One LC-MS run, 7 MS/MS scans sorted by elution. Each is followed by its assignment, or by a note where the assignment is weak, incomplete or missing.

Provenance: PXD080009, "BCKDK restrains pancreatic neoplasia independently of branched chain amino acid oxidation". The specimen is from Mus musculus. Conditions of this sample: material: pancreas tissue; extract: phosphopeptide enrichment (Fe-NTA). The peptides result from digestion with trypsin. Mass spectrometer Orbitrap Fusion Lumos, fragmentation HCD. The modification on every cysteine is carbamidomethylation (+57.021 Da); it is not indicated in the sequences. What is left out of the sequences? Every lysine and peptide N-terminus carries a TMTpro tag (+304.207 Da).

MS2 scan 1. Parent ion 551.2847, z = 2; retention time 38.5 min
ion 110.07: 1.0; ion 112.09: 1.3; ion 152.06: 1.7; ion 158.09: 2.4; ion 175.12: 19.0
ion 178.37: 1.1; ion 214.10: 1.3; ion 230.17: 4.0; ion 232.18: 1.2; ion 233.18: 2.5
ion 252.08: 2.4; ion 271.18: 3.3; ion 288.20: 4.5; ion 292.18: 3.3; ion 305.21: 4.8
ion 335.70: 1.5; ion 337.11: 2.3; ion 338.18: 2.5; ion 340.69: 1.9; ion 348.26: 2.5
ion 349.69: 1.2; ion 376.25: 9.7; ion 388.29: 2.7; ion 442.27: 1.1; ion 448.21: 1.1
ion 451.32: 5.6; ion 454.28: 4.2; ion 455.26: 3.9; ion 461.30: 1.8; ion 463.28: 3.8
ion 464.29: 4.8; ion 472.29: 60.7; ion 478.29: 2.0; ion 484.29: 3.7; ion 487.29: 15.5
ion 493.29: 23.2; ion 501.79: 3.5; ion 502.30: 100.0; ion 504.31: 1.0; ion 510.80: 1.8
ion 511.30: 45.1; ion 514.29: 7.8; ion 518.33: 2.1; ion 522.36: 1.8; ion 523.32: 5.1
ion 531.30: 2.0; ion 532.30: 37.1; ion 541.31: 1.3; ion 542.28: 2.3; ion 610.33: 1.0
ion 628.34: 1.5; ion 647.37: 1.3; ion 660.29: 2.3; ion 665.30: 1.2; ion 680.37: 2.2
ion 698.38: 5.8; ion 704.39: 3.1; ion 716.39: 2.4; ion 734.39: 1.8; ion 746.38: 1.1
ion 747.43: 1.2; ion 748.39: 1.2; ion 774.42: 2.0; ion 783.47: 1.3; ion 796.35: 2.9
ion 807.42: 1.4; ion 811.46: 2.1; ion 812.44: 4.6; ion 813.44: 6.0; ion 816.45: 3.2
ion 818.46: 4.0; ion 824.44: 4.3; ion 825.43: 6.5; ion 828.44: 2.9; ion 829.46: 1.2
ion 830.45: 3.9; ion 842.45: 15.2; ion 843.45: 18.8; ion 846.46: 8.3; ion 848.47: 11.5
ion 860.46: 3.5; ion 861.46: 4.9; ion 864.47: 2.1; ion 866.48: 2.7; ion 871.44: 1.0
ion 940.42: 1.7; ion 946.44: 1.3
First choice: ASS(ph)PSLR (98%)
Explained intensity: 47%
Residues the ladder does not order: P4-S5
Ion assignments: 112.09 Imm-R-NH3, 158.09 y1-NH3, 175.12 y1, 271.18 y2-NH3, 288.20 y2, 305.21 whole tag, 348.26 a1, 376.25 b1, 454.28 y4-H2O, 455.26 y4-NH3, 463.28 b2, 472.29 y4, 502.30 p-H3PO4 2+, 532.30 b3-H3PO4, 541.31 y5-H3PO4, 542.28 p-H2O 2+, 628.34 y6-H3PO4, 716.39 b5-H3PO4, 796.35 b5-H2O

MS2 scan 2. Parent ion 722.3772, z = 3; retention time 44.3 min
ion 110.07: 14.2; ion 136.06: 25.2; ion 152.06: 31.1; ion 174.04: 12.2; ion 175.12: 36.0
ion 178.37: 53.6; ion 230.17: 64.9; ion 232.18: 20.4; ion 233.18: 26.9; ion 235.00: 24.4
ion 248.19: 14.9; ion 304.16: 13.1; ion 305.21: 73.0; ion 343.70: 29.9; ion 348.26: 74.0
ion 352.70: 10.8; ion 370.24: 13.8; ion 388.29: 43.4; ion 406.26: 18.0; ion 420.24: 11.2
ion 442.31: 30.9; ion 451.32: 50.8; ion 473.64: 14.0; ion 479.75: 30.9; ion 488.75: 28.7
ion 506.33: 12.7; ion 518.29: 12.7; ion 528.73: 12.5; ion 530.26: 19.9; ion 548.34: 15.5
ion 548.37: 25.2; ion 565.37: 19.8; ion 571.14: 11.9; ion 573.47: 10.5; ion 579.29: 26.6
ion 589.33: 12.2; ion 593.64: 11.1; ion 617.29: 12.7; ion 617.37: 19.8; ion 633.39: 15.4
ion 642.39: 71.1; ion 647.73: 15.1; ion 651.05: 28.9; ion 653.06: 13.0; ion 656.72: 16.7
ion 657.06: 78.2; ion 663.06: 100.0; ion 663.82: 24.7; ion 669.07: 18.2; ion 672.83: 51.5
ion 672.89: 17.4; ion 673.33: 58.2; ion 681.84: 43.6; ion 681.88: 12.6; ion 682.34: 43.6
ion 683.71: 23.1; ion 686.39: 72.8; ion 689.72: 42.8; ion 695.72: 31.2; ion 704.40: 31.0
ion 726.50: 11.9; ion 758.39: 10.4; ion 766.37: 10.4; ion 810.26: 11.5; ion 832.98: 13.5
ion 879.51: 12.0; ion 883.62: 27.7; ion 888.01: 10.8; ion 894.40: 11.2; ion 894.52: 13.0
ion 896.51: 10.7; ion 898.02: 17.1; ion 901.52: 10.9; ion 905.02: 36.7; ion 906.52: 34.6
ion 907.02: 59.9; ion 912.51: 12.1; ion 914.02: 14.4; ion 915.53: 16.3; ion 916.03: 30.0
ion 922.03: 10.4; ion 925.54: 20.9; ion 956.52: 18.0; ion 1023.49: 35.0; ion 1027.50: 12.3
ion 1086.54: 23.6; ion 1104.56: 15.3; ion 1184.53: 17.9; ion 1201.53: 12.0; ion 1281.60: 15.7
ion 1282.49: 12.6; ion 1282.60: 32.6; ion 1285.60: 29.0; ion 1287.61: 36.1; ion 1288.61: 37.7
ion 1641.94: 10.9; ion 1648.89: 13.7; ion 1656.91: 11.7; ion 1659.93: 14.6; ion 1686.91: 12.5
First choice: SRS(ph)SPTS(ph)DKK (35%) / SRSS(ph)PTS(ph)DKK (20%) / SRS(ph)SPT(ph)SDKK (15%) / SRSS(ph)PT(ph)SDKK (10%)
Same sequence; the site is what is uncertain.
Ion assignments for the leading candidate: 305.21 whole tag, 352.70 b4-H3PO4 2+, 442.31 y2 2+, 451.32 y1, 548.34 b2, 617.37 b3-H3PO4, 633.39 y6-H3PO4 2+, 689.72 p-H3PO4 3+, 704.40 b4-H3PO4, 883.62 y2, 1184.53 b8-H3PO4, 1282.49 b8

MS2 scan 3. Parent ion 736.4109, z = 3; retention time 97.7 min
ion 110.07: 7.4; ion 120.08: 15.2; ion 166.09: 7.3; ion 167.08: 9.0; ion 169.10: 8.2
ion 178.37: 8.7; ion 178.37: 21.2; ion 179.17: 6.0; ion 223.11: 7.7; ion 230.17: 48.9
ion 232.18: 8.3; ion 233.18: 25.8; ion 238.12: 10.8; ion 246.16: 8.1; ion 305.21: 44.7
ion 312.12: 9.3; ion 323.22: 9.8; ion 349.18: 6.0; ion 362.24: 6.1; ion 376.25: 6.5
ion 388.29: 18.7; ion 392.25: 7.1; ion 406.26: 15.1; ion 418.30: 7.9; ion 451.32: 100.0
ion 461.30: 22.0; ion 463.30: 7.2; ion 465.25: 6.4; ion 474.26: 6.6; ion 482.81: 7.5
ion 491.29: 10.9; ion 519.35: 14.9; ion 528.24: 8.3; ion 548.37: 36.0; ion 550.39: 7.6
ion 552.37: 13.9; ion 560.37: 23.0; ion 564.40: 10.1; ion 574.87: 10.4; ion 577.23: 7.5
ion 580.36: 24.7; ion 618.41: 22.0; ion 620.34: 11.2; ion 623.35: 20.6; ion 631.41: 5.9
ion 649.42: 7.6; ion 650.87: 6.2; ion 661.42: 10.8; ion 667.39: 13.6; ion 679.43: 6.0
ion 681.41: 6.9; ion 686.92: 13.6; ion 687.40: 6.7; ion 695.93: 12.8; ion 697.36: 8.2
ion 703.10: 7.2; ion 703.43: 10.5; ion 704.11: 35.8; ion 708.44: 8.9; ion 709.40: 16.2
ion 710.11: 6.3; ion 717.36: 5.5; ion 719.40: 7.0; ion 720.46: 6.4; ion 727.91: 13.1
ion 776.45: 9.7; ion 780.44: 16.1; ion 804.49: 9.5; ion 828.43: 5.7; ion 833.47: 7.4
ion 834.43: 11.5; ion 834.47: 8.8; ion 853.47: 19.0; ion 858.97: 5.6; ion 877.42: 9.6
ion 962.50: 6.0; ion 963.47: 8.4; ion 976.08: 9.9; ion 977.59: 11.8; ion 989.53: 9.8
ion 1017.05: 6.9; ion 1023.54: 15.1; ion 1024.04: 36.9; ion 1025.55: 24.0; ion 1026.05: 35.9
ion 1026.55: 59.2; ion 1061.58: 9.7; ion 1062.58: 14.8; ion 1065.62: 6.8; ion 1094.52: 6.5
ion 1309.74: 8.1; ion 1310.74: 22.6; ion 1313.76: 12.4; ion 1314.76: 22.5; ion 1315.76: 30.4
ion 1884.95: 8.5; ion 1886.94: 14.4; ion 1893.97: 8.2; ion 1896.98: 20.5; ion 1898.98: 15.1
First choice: WEVDEMKETK (90%)
Explained intensity: 17%
Residues the ladder does not order: none
Ion assignments: 305.21 whole tag, 451.32 y1, 463.30 a1, 491.29 b1, 552.37 y2, 620.34 b2, 681.41 y3, 687.40 y6 2+, 719.40 b3, 828.43 b8 2+, 834.43 b4, 858.97 y9 2+, 963.47 b5, 1094.52 b6

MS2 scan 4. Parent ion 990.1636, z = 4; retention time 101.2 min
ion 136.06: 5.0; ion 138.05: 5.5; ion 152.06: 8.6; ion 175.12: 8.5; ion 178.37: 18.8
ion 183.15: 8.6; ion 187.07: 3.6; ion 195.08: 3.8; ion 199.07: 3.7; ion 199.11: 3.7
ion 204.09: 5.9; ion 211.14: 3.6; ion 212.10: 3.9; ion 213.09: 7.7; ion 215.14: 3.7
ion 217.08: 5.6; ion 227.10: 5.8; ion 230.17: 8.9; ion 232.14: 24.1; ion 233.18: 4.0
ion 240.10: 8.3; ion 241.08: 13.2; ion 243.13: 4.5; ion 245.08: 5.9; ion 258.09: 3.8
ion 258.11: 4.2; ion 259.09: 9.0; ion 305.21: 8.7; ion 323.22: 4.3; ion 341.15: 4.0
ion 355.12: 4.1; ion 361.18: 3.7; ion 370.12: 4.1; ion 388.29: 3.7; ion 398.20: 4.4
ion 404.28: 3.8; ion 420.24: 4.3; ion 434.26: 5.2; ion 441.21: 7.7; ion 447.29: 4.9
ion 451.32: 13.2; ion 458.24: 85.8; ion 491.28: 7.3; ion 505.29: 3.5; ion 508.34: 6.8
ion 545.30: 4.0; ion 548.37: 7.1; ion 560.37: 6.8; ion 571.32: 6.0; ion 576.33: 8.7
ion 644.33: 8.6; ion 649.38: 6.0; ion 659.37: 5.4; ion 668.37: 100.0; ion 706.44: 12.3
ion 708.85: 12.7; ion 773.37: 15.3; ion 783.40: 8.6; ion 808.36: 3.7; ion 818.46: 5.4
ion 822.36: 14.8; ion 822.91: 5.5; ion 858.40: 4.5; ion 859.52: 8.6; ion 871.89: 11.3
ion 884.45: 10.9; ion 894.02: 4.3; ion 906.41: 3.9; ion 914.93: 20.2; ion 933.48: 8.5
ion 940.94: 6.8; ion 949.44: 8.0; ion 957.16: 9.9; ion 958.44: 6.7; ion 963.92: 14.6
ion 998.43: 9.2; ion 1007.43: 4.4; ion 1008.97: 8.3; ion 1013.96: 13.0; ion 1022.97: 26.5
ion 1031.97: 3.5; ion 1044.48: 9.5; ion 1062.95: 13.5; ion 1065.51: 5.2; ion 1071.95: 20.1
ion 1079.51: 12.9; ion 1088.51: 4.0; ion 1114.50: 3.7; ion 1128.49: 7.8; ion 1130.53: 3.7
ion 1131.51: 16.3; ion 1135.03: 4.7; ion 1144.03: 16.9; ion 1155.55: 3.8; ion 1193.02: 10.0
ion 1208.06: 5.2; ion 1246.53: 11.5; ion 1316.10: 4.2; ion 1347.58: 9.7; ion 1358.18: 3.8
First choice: EAALEDRES(ph)EEVS(ph)DSELEQTDSCTDPLPEGR (80%) / EAALEDRES(ph)EEVSDS(ph)ELEQTDSCTDPLPEGR (20%)
Same sequence; the site is what is uncertain.
Ion assignments for the leading candidate: 175.12 y1, 183.15 internal-PL-CO, 187.07 internal-EG, 199.07 internal-SE-H2O, 199.11 internal-PE-CO, 211.14 internal-PL, 213.09 internal-DP, 215.14 internal-LE-CO, 217.08 internal-SE, 227.10 internal-PE, 232.14 y2, 240.10 internal-EQ-H2O, 241.08 internal-EE-H2O, 243.13 internal-LE, 245.08 internal-ED, 258.11 internal-EQ, 259.09 internal-EE, 305.21 whole tag, 361.18 y3, 434.26 b1, 441.21 y4-NH3, 458.24 y4, 505.29 b2, 545.30 b7 2+, 571.32 y5, 576.33 b3, 644.33 b9-H3PO4 2+, 668.37 y6, 708.85 b10-H3PO4 2+, 773.37 b11-H3PO4 2+, 783.40 y7, 818.46 b5, 822.36 b11 2+, 822.91 b12-H3PO4 2+, 871.89 b12 2+, 884.45 y8, 906.41 b13-H3PO4 2+, 933.48 b6, 963.92 b14-H3PO4 2+, 1007.43 b15-H3PO4 2+, 1044.48 y9, 1071.95 b16-H3PO4 2+, 1128.49 b17-H3PO4 2+, 1131.51 y10, 1193.02 b18-H3PO4 2+, 1246.53 y11, 1347.58 y12

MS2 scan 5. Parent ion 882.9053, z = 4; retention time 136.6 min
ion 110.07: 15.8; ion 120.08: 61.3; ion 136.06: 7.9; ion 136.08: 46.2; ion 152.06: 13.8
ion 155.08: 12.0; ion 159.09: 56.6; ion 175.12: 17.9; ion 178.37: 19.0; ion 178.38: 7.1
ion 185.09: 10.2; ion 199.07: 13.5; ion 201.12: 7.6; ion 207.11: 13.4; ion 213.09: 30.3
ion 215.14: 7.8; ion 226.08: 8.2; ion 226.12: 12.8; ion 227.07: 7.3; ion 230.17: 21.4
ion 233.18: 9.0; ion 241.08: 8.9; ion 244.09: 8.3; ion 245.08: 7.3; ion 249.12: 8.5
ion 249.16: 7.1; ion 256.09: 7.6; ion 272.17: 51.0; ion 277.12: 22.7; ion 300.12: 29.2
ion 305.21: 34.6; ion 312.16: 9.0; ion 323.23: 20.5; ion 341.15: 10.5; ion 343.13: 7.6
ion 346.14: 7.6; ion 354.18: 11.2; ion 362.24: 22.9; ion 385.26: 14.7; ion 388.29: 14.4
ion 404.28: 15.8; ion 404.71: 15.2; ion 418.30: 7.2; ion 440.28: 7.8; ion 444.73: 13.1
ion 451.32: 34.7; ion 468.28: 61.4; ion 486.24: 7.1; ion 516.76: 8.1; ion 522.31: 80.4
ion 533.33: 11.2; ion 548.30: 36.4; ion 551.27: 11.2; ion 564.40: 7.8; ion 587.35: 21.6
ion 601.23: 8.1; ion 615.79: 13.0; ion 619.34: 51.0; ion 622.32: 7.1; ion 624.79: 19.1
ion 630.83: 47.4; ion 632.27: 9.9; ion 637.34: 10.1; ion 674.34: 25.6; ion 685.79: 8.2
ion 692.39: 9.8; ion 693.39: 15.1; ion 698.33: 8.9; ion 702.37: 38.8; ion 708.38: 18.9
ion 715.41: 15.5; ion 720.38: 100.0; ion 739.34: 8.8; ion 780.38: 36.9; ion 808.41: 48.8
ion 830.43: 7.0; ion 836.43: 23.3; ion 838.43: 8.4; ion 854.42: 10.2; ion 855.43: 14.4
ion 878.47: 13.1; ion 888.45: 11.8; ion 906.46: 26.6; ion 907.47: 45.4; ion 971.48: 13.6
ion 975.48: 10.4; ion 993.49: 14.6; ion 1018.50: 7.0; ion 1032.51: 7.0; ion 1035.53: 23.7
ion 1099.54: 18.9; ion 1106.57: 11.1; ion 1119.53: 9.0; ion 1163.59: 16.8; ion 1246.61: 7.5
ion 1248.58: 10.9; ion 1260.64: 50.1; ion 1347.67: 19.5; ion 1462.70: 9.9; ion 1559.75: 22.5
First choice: GGEATWSGS(ph)EFEISFPDSPGAQAQADHLPR (70%) / GGEATWSGSEFEIS(ph)FPDSPGAQAQADHLPR (15%) / GGEATWS(ph)GSEFEISFPDSPGAQAQADHLPR (15%)
Same sequence; the site is what is uncertain.
Ion assignments for the leading candidate: 110.07 Imm-H, 120.08 Imm-F, 155.08 internal-PG, 159.09 Imm-W, 175.12 y1, 185.09 internal-SP, 201.12 internal-IS, 213.09 internal-PD, 226.12 internal-PGA, 249.12 internal-EF-CO, 272.17 y2, 277.12 internal-EF, 300.12 internal-PDS, 305.21 whole tag, 354.18 internal-PGAQ, 362.24 b1, 385.26 y3, 522.31 y4, 548.30 b3, 619.34 b4, 622.32 y12-NH3 2+, 630.83 y12 2+, 637.34 y5, 674.34 y13 2+, 692.39 a5, 702.37 b5-H2O, 708.38 y6, 720.38 b5, 780.38 y15 2+, 836.43 y7, 878.47 a6, 888.45 b6-H2O, 906.46 b6, 907.47 y8, 975.48 b7-H2O, 993.49 b7, 1032.51 b8-H2O, 1035.53 y9, 1106.57 y10, 1119.53 b9-H3PO4, 1163.59 y11, 1248.58 b10-H3PO4, 1260.64 y12, 1347.67 y13, 1462.70 y14, 1559.75 y15

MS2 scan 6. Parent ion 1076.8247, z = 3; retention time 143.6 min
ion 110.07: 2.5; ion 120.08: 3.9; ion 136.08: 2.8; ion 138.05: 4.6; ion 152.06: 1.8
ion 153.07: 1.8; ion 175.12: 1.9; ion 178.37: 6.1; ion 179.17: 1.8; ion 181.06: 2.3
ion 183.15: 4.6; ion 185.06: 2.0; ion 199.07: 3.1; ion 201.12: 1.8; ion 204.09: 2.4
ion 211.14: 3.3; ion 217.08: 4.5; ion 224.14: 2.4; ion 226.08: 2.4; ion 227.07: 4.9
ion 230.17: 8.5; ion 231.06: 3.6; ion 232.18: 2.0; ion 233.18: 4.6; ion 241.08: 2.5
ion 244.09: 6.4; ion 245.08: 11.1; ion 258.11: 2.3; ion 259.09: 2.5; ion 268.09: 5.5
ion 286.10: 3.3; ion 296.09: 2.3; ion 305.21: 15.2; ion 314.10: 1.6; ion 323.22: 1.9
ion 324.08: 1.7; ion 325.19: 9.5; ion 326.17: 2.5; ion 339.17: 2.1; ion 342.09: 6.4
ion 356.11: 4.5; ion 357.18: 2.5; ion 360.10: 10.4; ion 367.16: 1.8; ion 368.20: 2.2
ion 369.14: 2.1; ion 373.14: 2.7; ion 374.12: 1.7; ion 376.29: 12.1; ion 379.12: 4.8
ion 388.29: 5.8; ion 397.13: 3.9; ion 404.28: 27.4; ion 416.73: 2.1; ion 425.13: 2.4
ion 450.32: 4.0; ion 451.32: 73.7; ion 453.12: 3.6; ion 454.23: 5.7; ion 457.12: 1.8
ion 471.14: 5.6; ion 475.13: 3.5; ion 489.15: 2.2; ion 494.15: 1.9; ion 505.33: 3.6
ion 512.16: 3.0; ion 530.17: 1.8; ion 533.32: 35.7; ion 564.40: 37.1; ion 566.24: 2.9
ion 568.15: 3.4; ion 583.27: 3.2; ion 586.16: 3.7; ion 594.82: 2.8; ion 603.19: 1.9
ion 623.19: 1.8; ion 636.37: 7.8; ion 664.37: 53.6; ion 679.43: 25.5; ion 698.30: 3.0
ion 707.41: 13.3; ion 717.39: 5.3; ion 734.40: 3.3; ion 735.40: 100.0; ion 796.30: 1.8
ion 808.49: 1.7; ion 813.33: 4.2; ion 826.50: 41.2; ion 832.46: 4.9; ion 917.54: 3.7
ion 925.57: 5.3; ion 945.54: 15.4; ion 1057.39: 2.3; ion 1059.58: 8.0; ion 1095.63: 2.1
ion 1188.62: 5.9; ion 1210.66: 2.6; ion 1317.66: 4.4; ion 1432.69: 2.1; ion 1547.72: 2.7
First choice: VEMAPLNEEDDEDEDS(ph)TVFDIK (75%) / VEMAPLNEEDDEDEDST(ph)VFDIK (20%)
Same sequence; the site is what is uncertain.
Ion assignments for the leading candidate: 120.08 Imm-F, 183.15 internal-PL-CO, 201.12 internal-TV, 211.14 internal-PL, 217.08 internal-ED-CO, 226.08 internal-NE-H2O, 227.07 internal-ED-H2O, 231.06 internal-DD, 241.08 internal-EE-H2O, 244.09 internal-NE, 245.08 internal-ED, 259.09 internal-EE, 305.21 whole tag, 325.19 internal-PLN, 339.17 internal-LNE-H2O, 342.09 internal-EDD-H2O, 356.11 internal-EED-H2O, 357.18 internal-LNE, 360.10 internal-EDD, 373.14 internal-NEE, 374.12 internal-EED, 376.29 a1, 404.28 b1, 451.32 y1, 454.23 internal-PLNE, 475.13 internal-DDED, 489.15 internal-EEDD, 505.33 a2, 533.32 b2, 564.40 y2, 583.27 internal-PLNEE, 636.37 a3, 664.37 b3, 679.43 y3, 698.30 internal-PLNEED, 707.41 a4, 717.39 b4-H2O, 735.40 b4, 808.49 y4-H2O, 826.50 y4, 832.46 b5, 917.54 a6, 925.57 y5, 945.54 b6, 1059.58 b7, 1095.63 y7-H3PO4, 1188.62 b8, 1210.66 y8-H3PO4, 1317.66 b9, 1432.69 b10, 1547.72 b11

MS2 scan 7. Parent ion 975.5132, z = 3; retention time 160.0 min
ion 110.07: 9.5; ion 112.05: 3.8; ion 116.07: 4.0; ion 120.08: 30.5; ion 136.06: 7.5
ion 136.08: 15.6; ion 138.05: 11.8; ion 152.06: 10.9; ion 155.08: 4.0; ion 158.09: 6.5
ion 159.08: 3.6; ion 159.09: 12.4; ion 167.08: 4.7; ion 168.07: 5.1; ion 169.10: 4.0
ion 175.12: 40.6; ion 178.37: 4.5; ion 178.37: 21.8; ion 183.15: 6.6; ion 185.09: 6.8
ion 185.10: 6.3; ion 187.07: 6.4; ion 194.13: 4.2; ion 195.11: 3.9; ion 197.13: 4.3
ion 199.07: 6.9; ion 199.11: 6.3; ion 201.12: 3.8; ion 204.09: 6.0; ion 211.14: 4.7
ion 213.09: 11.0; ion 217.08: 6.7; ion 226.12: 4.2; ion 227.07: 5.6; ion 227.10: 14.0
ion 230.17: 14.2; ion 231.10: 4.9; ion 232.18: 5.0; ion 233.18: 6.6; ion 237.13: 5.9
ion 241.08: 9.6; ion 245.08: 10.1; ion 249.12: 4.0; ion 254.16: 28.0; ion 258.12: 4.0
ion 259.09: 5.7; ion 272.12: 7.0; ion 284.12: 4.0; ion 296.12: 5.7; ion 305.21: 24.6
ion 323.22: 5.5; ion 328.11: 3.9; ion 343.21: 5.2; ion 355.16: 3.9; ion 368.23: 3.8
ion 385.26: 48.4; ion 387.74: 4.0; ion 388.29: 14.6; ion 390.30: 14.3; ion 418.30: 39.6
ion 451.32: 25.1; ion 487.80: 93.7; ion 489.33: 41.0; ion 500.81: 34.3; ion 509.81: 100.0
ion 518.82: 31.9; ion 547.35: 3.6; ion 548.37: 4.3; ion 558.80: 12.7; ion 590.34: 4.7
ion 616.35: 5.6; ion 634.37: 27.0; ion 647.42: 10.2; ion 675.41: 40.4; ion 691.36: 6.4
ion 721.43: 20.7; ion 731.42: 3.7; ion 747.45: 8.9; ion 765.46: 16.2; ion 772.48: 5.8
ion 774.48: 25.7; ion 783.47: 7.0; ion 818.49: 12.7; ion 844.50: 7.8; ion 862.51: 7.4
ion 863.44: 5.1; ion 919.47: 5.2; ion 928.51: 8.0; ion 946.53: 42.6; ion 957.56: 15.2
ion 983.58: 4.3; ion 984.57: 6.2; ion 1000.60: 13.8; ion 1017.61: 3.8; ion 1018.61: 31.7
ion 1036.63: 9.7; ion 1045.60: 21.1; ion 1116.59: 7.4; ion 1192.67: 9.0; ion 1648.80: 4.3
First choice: LAWVGDVFTTTPTDPRPLTS(ph)PLR (95%)
Explained intensity: 51%
Residues the ladder does not order: G5-D6, T9-D14, P15-R16, P17-S20, P21-L22
Ion assignments: 120.08 Imm-F, 158.09 y1-NH3, 159.09 Imm-W, 175.12 y1, 183.15 internal-PL-CO, 185.09 internal-DP-CO, 199.07 internal-TD-H2O, 199.11 internal-TP, 211.14 internal-PL, 213.09 internal-DP, 217.08 internal-TD, 249.12 internal-FT, 254.16 internal-PR, 258.12 internal-AW, 272.12 internal-VGD, 305.21 whole tag, 368.23 y3-NH3, 385.26 y3, 390.30 a1, 418.30 b1, 489.33 b2, 509.81 y9-H3PO4 2+, 558.80 y9 2+, 647.42 a3, 675.41 b3, 765.46 y7-H3PO4, 774.48 b4, 863.44 y7, 946.53 b6, 1017.61 a7, 1018.61 y9-H3PO4, 1045.60 b7, 1116.59 y9, 1192.67 b8